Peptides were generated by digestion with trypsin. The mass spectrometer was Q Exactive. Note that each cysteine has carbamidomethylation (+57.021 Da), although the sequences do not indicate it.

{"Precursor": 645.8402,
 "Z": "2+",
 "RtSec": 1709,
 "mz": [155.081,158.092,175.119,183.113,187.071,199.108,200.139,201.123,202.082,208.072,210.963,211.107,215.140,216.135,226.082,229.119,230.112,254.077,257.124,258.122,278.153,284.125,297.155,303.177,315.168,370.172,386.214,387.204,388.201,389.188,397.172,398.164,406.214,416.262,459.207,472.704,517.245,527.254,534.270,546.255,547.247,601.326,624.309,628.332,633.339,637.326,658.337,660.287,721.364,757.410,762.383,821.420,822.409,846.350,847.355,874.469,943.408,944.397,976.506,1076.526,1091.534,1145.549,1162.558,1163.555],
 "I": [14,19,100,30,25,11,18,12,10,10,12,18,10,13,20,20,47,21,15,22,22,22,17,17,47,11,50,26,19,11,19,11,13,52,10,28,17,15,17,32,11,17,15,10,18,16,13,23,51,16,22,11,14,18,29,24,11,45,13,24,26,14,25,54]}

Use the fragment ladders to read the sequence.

The neutral mass is 1289.666 Da for the 2+ precursor at m/z 645.8402.

y series from the C-terminal end, starting value H2O + H+ (19.018):
y2 278.153: +259.135 = a gap consistent with K + M
y3 406.214: +128.061 = Q
y4 534.270: +128.056 = Q
y5 633.339: +99.069 = V
y6 762.383: +129.044 = E
y8 976.506: +214.123 = a gap consistent with L/I + T
y9 1091.534: +115.028 = D
y10 1162.558: +71.024 = A
Last y ion to whole peptide (MH+): 128.12 = K

From the N-terminus, the b series, with one proton (1.007) as its origin:
b2 200.139: +199.132 = a gap consistent with A + K
b3 315.168: +115.029 = D
b(n) 658.337: +343.169 = a gap, not read here
b(n) 757.410: +99.073 = V

Putting the steps together: KAD[gap 214.123]EVQQ[gap 259.135]. This is not a full sequence.

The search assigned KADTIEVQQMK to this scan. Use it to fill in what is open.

Gap 214.123 -> TI (214.132)
Gap 259.135 -> MK (259.135)
The whole peptide comes to 1289.665 Da, against 1289.666 measured.

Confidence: high
Peaks accounted for:
183.113,b2-NH3
200.139,b2
278.153,y2
297.155,b3-H2O
315.168,b3
388.201,y3-H2O
389.188,y3-NH3
406.214,y3
459.207,internal DTIE
517.245,y4-NH3
534.270,y4
633.339,y5
637.326,parent-NH3²⁺
658.337,b6
757.410,b7
762.383,y6
976.506,y8
1091.534,y9
1145.549,y10-NH3
1162.558,y10